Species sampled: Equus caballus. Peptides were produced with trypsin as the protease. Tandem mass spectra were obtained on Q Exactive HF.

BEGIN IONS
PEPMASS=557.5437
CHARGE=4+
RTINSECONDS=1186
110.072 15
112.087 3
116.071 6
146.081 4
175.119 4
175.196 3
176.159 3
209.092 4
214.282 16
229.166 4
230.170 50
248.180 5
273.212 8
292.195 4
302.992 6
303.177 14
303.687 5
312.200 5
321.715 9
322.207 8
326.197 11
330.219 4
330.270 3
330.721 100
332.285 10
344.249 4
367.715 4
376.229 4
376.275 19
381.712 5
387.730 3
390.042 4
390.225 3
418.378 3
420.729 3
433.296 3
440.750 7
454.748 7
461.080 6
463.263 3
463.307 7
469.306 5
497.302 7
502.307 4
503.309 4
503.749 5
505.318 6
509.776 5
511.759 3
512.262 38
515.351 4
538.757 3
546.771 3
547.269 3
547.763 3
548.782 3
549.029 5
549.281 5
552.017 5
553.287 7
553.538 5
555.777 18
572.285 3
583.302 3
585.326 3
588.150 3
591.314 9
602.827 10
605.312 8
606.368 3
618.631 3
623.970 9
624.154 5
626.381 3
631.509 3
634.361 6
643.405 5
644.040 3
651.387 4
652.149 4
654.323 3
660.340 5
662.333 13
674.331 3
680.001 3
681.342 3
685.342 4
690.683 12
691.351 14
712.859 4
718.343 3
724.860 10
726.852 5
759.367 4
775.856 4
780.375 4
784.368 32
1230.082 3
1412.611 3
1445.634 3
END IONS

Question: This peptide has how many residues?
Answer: The peptide is 14 residues long.

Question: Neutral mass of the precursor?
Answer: In daltons, 2226.146, from (m/z − 1.00728) × 4.

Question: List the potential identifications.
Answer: [TMT6plex]-RQHQEDSVNEDQRK[TMT6plex] (99%)

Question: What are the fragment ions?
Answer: 376.275 y1 | 330.721 y3(2+) | 509.776 y6(2+) | 602.827 y8(2+) | 660.340 y9(2+) | 724.860 y10(2+) | 651.387 b3 | 326.197 b3(2+) | 390.225 b4(2+) | 454.748 b5(2+) | 512.262 b6(2+) | 555.777 b7(2+) | 605.312 b8(2+) | 662.333 b9(2+) | 726.852 b10(2+) | 784.368 b11(2+) | 515.351 y2-NH3 | 643.405 y3-NH3 | 322.207 y3-NH3(2+) | 780.375 y11-NH3(2+) | 497.302 b2-NH3 | 634.361 b3-NH3 | 381.712 b4-NH3(2+) | 503.749 b6-NH3(2+) | 546.771 b7-H2O(2+) | 547.269 b7-NH3(2+) | 718.343 b10-NH3(2+) | 775.856 b11-NH3(2+) | 553.287 precursor-NH3(4+) | 110.072 immonium H | 112.087 immonium R-NH3 | 230.170 tag ion | 553.538 precursor-NH3(4+) isotope

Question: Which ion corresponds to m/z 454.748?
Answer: It is b5(2+) at m/z 454.748: the first 5 residues (RQHQE), charge 2+.